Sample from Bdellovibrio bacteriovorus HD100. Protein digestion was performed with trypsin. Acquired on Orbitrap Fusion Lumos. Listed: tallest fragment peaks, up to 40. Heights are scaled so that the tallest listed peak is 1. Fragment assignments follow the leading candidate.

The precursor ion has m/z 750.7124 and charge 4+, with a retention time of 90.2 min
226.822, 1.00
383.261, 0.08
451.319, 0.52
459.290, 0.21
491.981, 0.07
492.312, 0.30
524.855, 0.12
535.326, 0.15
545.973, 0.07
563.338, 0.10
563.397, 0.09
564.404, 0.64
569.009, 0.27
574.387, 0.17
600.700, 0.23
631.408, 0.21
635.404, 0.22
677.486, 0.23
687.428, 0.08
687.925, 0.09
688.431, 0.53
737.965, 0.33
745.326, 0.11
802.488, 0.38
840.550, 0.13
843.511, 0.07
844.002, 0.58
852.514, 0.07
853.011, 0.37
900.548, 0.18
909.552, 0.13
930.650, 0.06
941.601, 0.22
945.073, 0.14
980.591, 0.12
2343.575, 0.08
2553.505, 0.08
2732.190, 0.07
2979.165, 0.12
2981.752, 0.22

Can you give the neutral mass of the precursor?
Using (m/z − 1.00728) × 4, the mass is 2998.820 Da.

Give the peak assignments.
451.319: y1
564.404: y2
677.486: y3
840.550: y4
941.601: y5
524.855: b4^2
574.387: b5^2
631.408: b6^2
688.431: b7^2
737.965: b8^2
802.488: b9^2
853.011: b10^2
909.552: b11^2
945.073: b12^2
980.591: b13^2
844.002: b10-H2O^2
900.548: b11-H2O^2

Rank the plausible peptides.
[TMTpro]-K[TMTpro]PTIVNNVETLAAVTYIIK[TMTpro] (confidence 99%)